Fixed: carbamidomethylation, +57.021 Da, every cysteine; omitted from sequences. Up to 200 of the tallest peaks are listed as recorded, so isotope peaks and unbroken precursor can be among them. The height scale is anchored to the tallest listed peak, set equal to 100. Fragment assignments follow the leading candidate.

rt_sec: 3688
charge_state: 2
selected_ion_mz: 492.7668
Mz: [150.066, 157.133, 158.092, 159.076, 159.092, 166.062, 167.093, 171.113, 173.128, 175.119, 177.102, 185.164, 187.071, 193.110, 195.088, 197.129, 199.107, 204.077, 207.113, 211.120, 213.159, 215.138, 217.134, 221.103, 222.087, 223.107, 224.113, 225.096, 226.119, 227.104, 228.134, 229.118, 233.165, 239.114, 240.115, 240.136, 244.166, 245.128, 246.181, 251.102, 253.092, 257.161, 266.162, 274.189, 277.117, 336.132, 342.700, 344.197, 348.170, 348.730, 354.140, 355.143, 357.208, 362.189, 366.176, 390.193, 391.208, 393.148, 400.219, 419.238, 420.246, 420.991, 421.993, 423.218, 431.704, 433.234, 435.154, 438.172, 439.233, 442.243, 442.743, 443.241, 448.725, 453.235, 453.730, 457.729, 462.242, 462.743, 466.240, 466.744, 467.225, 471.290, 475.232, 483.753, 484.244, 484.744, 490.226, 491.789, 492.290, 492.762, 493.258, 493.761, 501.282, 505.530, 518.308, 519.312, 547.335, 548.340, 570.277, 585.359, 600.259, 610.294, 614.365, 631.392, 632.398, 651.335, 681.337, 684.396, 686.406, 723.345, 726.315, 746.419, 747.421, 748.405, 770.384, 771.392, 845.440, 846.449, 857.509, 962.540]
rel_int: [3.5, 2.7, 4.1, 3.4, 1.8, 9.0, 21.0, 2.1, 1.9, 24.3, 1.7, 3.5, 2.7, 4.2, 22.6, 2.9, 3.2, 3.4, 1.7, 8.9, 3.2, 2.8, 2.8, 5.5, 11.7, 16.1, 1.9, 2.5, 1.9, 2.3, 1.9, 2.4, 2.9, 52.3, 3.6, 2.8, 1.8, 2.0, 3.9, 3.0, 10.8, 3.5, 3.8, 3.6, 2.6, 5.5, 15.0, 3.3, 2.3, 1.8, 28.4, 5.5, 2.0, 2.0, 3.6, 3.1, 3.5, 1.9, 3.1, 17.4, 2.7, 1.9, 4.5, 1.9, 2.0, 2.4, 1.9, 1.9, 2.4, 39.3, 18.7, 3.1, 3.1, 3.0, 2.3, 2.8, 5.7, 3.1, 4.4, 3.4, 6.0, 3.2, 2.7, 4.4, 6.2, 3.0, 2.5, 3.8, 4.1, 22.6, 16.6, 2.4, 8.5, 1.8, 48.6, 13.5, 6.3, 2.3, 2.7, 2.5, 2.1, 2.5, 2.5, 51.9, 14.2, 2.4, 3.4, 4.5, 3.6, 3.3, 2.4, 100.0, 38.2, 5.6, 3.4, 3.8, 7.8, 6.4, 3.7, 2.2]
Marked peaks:
158.092,y1-NH3
175.119,y1
211.120,a2
217.134,internal PF-CO
221.103,b2-H2O
225.096,internal HD-CO
229.118,internal DL
239.114,b2
240.115,b2 isotope
245.128,internal PF
253.092,internal HD
257.161,y2-NH3
274.189,y2
336.132,b3-H2O
344.197,internal PFV
354.140,b3
355.143,b3 isotope
366.176,internal HDL
433.234,y7-H2O(2+)
439.233,a4
442.243,y7(2+)
442.743,y7(2+) isotope
443.241,y7(2+) 2nd isotope
467.225,b4
501.282,y4-NH3
518.308,y4
519.312,y4 isotope
614.365,y5-NH3
631.392,y5
632.398,y5 isotope
746.419,y6
747.421,y6 isotope
Shortlist:
  THDLPFVR, very strong
Elemental formula: C45H69N13O12
Calculated monoisotopic mass: 983.5189 Da
Precursor mass error: +0.2 ppm
Cleavages seen: 6 of 7
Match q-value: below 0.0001
Protein: Valine--tRNA ligase (valS, O67411)
Location: 303-310
Observed mass: 983.519 Da
Stretches of unproven order: P5-F6

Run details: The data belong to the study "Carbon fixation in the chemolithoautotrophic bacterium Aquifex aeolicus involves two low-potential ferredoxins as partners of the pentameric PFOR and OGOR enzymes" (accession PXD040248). The analysed material came from Aquifex aeolicus. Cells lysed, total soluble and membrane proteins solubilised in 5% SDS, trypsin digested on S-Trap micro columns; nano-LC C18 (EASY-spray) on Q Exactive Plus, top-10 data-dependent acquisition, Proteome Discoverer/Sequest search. The sample: strain: VF5; material: cells; medium: SME mineral medium with thiosulfate under H2/CO2; time: late exponential phase; extract: total protein extract (5% SDS), S-Trap digestion. Protease for the digest: trypsin. Dissociation method: HCD.